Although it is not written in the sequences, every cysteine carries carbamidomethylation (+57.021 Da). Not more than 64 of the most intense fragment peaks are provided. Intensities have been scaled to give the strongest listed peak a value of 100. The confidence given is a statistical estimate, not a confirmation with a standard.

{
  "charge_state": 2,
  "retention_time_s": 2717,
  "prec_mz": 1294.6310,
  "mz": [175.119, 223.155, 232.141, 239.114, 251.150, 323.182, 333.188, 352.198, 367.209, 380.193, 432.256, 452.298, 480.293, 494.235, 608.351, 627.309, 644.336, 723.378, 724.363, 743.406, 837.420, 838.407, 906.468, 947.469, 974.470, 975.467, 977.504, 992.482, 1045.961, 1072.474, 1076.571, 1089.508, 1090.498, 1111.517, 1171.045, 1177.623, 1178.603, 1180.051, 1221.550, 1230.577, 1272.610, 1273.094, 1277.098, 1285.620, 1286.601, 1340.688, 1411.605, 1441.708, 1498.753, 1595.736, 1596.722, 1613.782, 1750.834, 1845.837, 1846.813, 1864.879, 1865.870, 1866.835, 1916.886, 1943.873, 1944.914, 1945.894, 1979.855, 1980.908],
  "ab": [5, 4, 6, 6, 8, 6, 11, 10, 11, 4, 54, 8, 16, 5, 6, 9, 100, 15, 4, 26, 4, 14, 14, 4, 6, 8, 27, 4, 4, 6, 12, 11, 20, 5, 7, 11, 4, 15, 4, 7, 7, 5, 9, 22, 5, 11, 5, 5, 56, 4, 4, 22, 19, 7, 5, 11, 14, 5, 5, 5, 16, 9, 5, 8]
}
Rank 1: KTHIQDN[+0.9840]HDGTYTVAYVPDVTGR, probability 90%
Modifications: deamidation on N7
Molecular formula: C112H170N32O39
Theoretical neutral mass: 2587.2303 Da
Precursor error: +6.6 ppm
Backbone bonds with an ion: 20 of 22
Order not shown by the fragments: G10-T11, P18-D19
Marked peaks:
175.119	y1
223.155	HI-CO internal
232.141	y2
239.114	TH internal
251.150	HI internal
333.188	y3
352.198	THI internal
367.209	b3
432.256	y4
452.298	a4
480.293	b4
494.235	HIQD internal
608.351	b5
627.309	y6-NH3
644.336	y6
723.378	b6
743.406	y7
838.407	b7
906.468	y8
947.469	a8
975.467	b8
977.504	y9
1072.474	b9-H2O
1076.571	y10
1090.498	b9
1111.517	y20^2
1171.045	y21-H2O^2
1177.623	y11
1180.051	y21^2
1230.577	y22^2
1285.620	prec-H2O^2
1340.688	y12
1498.753	y14
1613.782	y15
1750.834	y16
1845.837	b16
1865.870	y17
1944.914	b17
1980.908	y18

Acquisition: The analysed material came from Homo sapiens. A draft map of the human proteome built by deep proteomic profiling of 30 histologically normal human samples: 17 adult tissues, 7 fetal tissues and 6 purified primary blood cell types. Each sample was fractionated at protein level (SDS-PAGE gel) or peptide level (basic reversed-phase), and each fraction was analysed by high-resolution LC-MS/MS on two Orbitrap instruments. Digestion was done with trypsin. Fragmentation technique: HCD.